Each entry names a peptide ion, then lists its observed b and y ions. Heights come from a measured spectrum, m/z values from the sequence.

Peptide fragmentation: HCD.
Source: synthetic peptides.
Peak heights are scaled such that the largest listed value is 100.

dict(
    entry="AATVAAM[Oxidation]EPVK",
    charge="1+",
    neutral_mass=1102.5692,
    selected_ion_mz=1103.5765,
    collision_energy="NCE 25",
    mass=[147.113, 343.198, 343.234, 414.235, 472.277, 485.272, 619.312, 632.307, 690.349, 761.350, 858.403, 860.455, 957.471, 961.502],
    ab=[4, 8, 52, 16, 43, 26, 51, 23, 52, 100, 6, 12, 17, 12],
    annotation=["y1+", "b4+", "y3+", "b5+", "y4+", "b6+", "y5+", "b7+", "y6+", "b8+", "b9+", "y8+", "b10+", "y9+"]
)

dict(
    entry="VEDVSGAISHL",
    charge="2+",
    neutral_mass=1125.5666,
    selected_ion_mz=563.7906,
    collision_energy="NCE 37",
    mass=[132.102, 229.118, 269.161, 344.145, 356.193, 443.214, 469.277, 540.314, 597.336, 684.367, 783.436, 898.463, 1027.505],
    ab=[1, 74, 96, 100, 90, 1, 17, 7, 19, 38, 9, 18, 5],
    annotation=["y1+", "b2+", "y2+", "b3+", "y3+", "b4+", "y4+", "y5+", "y6+", "y7+", "y8+", "y9+", "y10+"]
)

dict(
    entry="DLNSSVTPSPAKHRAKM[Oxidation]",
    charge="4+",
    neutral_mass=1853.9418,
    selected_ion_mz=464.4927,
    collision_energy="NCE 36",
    mass=[166.053, 229.118, 294.148, 318.848, 329.676, 343.161, 347.859, 365.185, 380.210, 393.724, 413.892, 429.242, 430.193, 477.769, 504.937, 517.225, 521.286, 569.811, 616.294, 620.335, 658.345, 669.869, 713.385, 756.901, 786.440, 857.477, 954.530, 1041.562, 1138.615],
    ab=[12, 29, 2, 5, 3, 11, 1, 2, 26, 6, 9, 6, 4, 86, 2, 3, 36, 100, 2, 36, 11, 11, 14, 4, 3, 2, 5, 1, 2],
    annotation=["y1+", "b2+", "y2+", "y8+++", "y5++", "b3+", "y9+++", "y3+", "y10+++", "y6++", "y11+++", "y7++", "b4+", "y8++", "y14+++", "b5+", "y4+", "y10++", "b6+", "y11++", "y5+", "y12++", "y13++", "y14++", "y6+", "y7+", "y8+", "y9+", "y10+"]
)

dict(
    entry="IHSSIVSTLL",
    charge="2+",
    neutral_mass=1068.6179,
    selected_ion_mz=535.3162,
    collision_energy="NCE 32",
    mass=[132.102, 245.186, 251.150, 319.187, 338.182, 413.227, 425.214, 538.298, 637.367, 724.399, 825.446, 938.531],
    ab=[60, 80, 14, 24, 10, 11, 17, 100, 89, 23, 55, 17],
    annotation=["y1+", "y2+", "b2+", "b6++", "b3+", "b8++", "b4+", "b5+", "b6+", "b7+", "b8+", "b9+"]
)